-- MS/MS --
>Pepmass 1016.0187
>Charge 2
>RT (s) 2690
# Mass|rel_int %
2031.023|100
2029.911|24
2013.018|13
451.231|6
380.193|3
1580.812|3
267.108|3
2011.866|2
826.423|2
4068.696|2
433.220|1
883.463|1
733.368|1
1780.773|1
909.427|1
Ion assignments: {"1580.81": "y14", "826.42": "y15^2+ +A", "267.11": "b2 +EH", "380.19": "b3 +L", "451.23": "b4 +A", "733.37": "b7 +PNA", "433.22": "b4-18", "2031.02": "precursor"}
Call: EHLAPNAPQEVNINDTIR (0.60)
Observed mass: 2030.023 Da

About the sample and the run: organism=Adineta vaga. Sample conditions: material: whole animal soluble protein extract. Digestion: trypsin. Instrument used: timsTOF Pro.